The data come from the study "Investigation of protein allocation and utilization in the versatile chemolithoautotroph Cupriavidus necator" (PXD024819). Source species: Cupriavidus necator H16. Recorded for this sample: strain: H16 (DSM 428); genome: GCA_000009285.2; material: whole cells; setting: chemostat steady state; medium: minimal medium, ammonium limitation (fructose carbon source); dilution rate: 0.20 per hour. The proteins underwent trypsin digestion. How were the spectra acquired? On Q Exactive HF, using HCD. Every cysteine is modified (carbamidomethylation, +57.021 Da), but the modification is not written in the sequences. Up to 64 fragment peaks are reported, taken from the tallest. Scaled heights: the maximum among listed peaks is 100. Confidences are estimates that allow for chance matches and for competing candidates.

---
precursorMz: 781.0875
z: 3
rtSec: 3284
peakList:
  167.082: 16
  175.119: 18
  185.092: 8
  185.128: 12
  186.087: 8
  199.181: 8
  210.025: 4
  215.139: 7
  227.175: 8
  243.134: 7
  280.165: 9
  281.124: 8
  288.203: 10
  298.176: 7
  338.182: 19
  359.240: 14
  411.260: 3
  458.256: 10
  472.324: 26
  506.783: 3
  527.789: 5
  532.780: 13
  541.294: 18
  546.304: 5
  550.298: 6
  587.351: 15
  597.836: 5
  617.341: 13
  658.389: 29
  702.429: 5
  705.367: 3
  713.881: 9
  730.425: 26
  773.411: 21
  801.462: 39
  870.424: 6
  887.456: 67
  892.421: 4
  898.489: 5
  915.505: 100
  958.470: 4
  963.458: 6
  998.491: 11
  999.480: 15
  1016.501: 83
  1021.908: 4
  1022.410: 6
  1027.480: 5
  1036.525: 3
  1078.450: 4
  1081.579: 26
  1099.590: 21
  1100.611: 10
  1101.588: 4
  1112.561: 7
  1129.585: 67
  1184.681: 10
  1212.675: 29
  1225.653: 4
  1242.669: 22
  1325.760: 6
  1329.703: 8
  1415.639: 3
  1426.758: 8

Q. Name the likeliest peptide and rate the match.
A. LRFEAIANPSLLENDADLAIR (99%)

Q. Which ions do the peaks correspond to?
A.
175.119: y1
288.203: y2
359.240: y3
472.324: y4
587.351: y5
658.389: y6
773.411: y7
887.456: y8
1016.501: y9
1129.585: y10
1242.669: y11
1329.703: y12
1426.758: y13
713.881: y13++
898.489: y17++
546.304: b4
617.341: b5
730.425: b6
801.462: b7
915.505: b8
458.256: b8++
506.783: b9++
1099.590: b10
550.298: b10++
1212.675: b11
1325.760: b12
870.424: y8-NH3
998.491: y9-H2O
999.480: y9-NH3
1112.561: y10-NH3
1225.653: y11-NH3
705.367: y13-NH3++
1081.579: b10-H2O
541.294: b10-H2O++
597.836: b11-H2O++
702.429: a6
1184.681: a11
167.082: int. PS-H2O
185.092: int. PS
185.128: int. AI
186.087: int. AN
199.181: int. LL-CO
215.139: int. LE-CO
227.175: int. LL
243.134: int. LE
280.165: int. PSL-H2O
298.176: int. PSL
411.260: int. PSLL

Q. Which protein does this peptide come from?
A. Chaperone protein HtpG (htpG, Q0K8D7), residues 47 to 67.

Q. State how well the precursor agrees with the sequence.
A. Expected m/z 781.0885; deviation -1.3 ppm.